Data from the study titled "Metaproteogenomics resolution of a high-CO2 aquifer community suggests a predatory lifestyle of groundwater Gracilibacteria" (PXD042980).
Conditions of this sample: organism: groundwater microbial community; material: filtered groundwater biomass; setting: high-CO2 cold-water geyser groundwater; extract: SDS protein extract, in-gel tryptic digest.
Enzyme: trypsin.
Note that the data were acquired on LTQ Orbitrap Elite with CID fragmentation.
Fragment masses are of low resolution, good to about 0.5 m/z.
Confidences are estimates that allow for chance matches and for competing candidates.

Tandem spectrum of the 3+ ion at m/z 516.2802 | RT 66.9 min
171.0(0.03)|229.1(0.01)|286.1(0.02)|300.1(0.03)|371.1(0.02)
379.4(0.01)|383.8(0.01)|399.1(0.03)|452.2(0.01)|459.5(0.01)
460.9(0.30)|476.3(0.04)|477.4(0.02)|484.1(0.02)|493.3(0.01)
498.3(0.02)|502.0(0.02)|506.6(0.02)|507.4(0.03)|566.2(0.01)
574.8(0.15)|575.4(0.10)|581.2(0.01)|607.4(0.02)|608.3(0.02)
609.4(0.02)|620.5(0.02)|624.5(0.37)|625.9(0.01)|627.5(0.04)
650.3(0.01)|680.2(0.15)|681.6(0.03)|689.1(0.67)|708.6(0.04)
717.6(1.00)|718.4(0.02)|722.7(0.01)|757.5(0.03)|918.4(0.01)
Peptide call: LGEVLDYHNFVLK, very high
Chemical formula: C73H111N17O20; Precursor mass error: -0.2 ppm; Bonds covered: 8 of 12; Precursor neutral mass: 1545.819 Da; Order taken from the database: L5-D6, F10-K13
Peak assignments: y4 (506.6), y5 (620.5), y6 (757.5), y7^2+ (460.9), y9^2+ (574.8), y10^2+ (624.5), y11^2+ (689.1), y12^2+ (717.6), b2 (171.0), b3 (300.1), b4 (399.1), b6 (627.5), y11-H2O^2+ (680.2), y12-H2O^2+ (708.6)